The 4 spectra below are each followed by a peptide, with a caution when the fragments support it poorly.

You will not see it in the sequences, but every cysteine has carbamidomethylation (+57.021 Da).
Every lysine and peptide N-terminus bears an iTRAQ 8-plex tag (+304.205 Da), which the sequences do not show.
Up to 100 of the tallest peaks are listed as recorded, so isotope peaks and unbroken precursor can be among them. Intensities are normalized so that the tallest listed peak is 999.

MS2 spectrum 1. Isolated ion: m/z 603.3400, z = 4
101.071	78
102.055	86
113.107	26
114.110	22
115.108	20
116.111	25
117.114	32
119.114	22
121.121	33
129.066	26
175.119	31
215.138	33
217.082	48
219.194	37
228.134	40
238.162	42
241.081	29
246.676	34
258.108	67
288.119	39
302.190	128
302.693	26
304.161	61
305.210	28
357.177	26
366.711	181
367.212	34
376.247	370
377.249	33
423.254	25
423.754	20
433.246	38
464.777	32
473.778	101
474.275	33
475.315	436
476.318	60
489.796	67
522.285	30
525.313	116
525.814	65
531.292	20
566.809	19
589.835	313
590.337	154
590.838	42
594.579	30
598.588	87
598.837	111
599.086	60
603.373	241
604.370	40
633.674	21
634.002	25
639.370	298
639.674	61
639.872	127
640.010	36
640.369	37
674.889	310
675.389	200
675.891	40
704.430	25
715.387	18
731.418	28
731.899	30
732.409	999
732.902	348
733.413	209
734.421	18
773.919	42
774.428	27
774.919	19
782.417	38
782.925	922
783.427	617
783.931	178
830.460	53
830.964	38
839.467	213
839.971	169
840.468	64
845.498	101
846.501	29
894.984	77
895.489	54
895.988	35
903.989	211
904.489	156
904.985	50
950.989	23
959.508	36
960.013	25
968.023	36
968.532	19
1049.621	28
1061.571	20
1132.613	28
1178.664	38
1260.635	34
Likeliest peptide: AVQELTDAVEALKEER picked at isotope +1
Probability: 99%
From protein: Lipoprotein, type 6 (PHATRDRAFT_54971, B7G935)
Annotated peaks: 175.119 (y1 +R), 304.161 (y2 +E), 489.796 (y5 2+ +LKE), 1049.621 (y6 +A), 525.313 (y6 2+), 1178.664 (y7 +E), 589.835 (y7 2+), 639.370 (y8 2+ +V), 674.889 (y9 2+ +A), 782.925 (y11 2+ +TD), 522.285 (y11 3+), 839.467 (y12 2+ +L), 903.989 (y13 2+ +E), 968.023 (y14 2+ +Q), 376.247 (b1 +A), 475.315 (b2 +V), 732.409 (b4 +QE), 845.498 (b5 +L), 1061.571 (b7 +TD), 1132.613 (b8 +A), 773.919 (y11-H2O 2+), 830.460 (y12-H2O 2+), 894.984 (y13-H2O 2+), 959.508 (y14-NH3 2+), 715.387 (b4-NH3), 598.588 (parent-H2O 4+), 598.837 (parent-NH3 4+), 215.138 (internal LT), 217.082 (internal TD), 228.134 (internal VQ), 258.108 (internal QE), 288.119 (internal TDA), 357.177 (internal VQE), 101.071 (imm(Q)), 102.055 (imm(E)), 305.210 (intact tag), 113.107 (reporter ion), 114.110 (reporter ion), 115.108 (reporter ion), 116.111 (reporter ion), 117.114 (reporter ion), 119.114 (reporter ion), 121.121 (reporter ion), 377.249 (b1 iso1), 476.318 (b2 iso1), 525.814 (y6 2+ iso1), 590.337 (y7 2+ iso1), 590.838 (y7 2+ iso2), 599.086 (parent-NH3 4+ iso1), 639.872 (y8 2+ iso1), 640.369 (y8 2+ iso2), 675.389 (y9 2+ iso1), 675.891 (y9 2+ iso2), 733.413 (b4 iso1), 734.421 (b4 iso2), 783.427 (y11 2+ iso1), 783.931 (y11 2+ iso2), 830.964 (y12-H2O 2+ iso1), 839.971 (y12 2+ iso1), 840.468 (y12 2+ iso2), 846.501 (b5 iso1), 895.489 (y13-H2O 2+ iso1), 895.988 (y13-H2O 2+ iso2), 904.489 (y13 2+ iso1), 904.985 (y13 2+ iso2), 960.013 (y14-NH3 2+ iso1), 968.532 (y14 2+ iso1)

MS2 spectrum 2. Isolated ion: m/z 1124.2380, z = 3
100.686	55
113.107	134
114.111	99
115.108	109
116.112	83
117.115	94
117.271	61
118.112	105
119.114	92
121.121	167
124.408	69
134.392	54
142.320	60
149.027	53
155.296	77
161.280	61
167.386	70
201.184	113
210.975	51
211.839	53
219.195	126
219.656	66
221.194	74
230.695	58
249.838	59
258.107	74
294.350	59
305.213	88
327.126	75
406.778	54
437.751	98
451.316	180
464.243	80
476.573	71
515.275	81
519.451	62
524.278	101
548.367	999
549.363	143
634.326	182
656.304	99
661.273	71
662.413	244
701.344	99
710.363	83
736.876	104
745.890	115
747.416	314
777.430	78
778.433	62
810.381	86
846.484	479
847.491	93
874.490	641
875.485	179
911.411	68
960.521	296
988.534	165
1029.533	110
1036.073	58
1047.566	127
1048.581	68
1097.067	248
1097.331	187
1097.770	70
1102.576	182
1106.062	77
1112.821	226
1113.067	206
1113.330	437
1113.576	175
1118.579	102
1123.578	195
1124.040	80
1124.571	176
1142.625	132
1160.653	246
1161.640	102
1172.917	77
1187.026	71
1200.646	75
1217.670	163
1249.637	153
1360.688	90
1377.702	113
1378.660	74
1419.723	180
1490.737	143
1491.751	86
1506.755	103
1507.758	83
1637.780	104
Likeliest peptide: AEEIVNSLGSDAM(ox)LLQ(deam)QFNNPDNPK picked at isotope +1
Probability: 50%
Lower-ranked matches: AEEIVNSLGSDAM(ox)LLQQFNNPDNPK picked at isotope +2, 35%; another sequence or form, 15%
The 1 Da shift has two readings: isotope or deamidation.
From protein: Cysteine synthase (CysK, B7S487)
Annotated peaks (top candidate): 451.316 (y1 +K), 548.367 (y2 +P), 662.413 (y3 +N), 777.430 (y4 +D), 874.490 (y5 +P), 437.751 (y5 2+), 988.534 (y6 +N), 1102.576 (y7 +N), 1249.637 (y8 +F), 1377.702 (y9 +Q), 1506.755 (y10 +Q(deam)), 634.326 (b3 +AEE), 747.416 (b4 +I), 846.484 (b5 +V), 960.521 (b6 +N), 1047.566 (b7 +S), 1160.653 (b8 +L), 1217.670 (b9 +G), 1419.723 (b11 +SD), 1490.737 (b12 +A), 1637.780 (b13 +M(ox)), 1360.688 (y9-NH3), 1029.533 (b7-H2O), 1142.625 (b8-H2O), 1200.646 (b9-NH3), 258.107 (internal Q(deam)Q), 327.126 (internal NPD), 305.213 (intact tag), 113.107 (reporter ion), 114.111 (reporter ion), 115.108 (reporter ion), 116.112 (reporter ion), 117.115 (reporter ion), 118.112 (reporter ion), 119.114 (reporter ion), 121.121 (reporter ion), 778.433 (y4 iso1), 847.491 (b5 iso1), 1491.751 (b12 iso1), 1507.758 (y10 iso1)

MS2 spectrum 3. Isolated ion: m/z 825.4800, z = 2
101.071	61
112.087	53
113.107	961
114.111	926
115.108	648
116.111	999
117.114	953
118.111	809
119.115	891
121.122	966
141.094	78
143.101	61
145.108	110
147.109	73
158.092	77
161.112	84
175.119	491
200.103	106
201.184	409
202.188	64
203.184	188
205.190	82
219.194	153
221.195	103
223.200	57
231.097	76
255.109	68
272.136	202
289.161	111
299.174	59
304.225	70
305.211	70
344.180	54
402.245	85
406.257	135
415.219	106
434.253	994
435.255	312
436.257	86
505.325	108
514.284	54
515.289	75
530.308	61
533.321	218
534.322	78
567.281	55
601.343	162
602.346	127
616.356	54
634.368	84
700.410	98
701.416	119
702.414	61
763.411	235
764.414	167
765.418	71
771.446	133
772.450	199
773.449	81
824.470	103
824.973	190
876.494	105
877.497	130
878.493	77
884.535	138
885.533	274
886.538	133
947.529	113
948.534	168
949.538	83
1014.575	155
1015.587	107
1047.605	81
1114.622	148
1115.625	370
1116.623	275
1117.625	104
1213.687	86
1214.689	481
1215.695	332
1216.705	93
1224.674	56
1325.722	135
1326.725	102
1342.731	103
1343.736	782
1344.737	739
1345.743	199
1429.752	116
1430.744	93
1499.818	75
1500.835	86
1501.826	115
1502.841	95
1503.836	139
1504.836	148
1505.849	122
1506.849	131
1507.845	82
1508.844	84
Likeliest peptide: EVTELAVAQLNR picked at isotope +3
Probability: 99%
From protein: ABC transporter domain-containing protein (PHATRDRAFT_27838, B7G0T6)
Annotated peaks: 175.119 (y1 +R), 289.161 (y2 +N), 402.245 (y3 +L), 530.308 (y4 +Q), 601.343 (y5 +A), 700.410 (y6 +V), 771.446 (y7 +A), 884.535 (y8 +L), 1114.622 (y10 +TE), 1213.687 (y11 +V), 434.253 (b1 +E), 533.321 (b2 +V), 634.368 (b3 +T), 763.411 (b4 +E), 876.494 (b5 +L), 947.529 (b6 +A), 158.092 (y1-NH3), 272.136 (y2-NH3), 616.356 (b3-H2O), 406.257 (a1), 505.325 (a2), 344.180 (internal TEL), 415.219 (internal TELA), 101.071 (imm(Q)), 112.087 (imm(R-NH3)), 305.211 (intact tag), 113.107 (reporter ion), 114.111 (reporter ion), 115.108 (reporter ion), 116.111 (reporter ion), 117.114 (reporter ion), 118.111 (reporter ion), 119.115 (reporter ion), 121.122 (reporter ion), 435.255 (b1 iso1), 436.257 (b1 iso2), 534.322 (b2 iso1), 602.346 (y5 iso1), 701.416 (y6 iso1), 702.414 (y6 iso2), 764.414 (b4 iso1), 765.418 (b4 iso2), 772.450 (y7 iso1), 773.449 (y7 iso2), 877.497 (b5 iso1), 878.493 (b5 iso2), 885.533 (y8 iso1), 886.538 (y8 iso2), 948.534 (b6 iso1), 949.538 (b6 iso2), 1115.625 (y10 iso1), 1116.623 (y10 iso2), 1117.625 (y10 iso3), 1214.689 (y11 iso1), 1215.695 (y11 iso2), 1216.705 (y11 iso3)

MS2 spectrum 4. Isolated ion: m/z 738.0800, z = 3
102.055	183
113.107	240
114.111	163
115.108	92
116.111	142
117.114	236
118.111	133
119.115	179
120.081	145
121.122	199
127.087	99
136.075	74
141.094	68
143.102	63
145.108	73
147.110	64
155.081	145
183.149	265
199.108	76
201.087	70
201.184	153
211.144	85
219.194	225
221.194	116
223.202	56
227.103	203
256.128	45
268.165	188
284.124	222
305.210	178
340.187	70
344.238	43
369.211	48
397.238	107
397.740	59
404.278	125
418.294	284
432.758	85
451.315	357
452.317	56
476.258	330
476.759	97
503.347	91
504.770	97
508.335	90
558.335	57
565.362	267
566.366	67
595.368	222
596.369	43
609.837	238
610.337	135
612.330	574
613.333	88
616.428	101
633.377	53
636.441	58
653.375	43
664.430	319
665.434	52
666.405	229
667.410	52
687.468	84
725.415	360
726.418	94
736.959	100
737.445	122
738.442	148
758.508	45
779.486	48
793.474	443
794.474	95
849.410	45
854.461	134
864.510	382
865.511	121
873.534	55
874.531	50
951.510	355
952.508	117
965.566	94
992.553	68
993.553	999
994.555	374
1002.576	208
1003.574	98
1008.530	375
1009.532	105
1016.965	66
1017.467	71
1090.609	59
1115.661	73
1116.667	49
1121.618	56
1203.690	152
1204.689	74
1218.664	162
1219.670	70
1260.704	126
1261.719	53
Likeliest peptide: LFVEAEPLGPELCK picked at isotope +2
Probability: 99%
From protein: Tr-type G domain-containing protein (PTTT1_LOCUS10886, A0A8J9X1A3)
Annotated peaks: 451.315 (y1 +K), 418.294 (b1 +L), 565.362 (b2 +F), 664.430 (b3 +V), 793.474 (b4 +E), 864.510 (b5 +A), 993.553 (b6 +E), 1090.609 (b7 +P), 1203.690 (b8 +L), 1260.704 (b9 +G), 636.441 (a3), 268.165 (internal PLG), 284.124 (internal GPE), 340.187 (internal EPL), 102.055 (imm(E)), 305.210 (intact tag), 113.107 (reporter ion), 114.111 (reporter ion), 115.108 (reporter ion), 116.111 (reporter ion), 117.114 (reporter ion), 118.111 (reporter ion), 119.115 (reporter ion), 121.122 (reporter ion), 452.317 (y1 iso1), 566.366 (b2 iso1), 665.434 (b3 iso1), 794.474 (b4 iso1), 865.511 (b5 iso1), 994.555 (b6 iso1), 1204.689 (b8 iso1)

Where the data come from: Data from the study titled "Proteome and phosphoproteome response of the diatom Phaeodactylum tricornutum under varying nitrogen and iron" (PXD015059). Sample species: Phaeodactylum tricornutum. Cleavage enzyme: trypsin. Instrument of acquisition: LTQ Orbitrap Velos.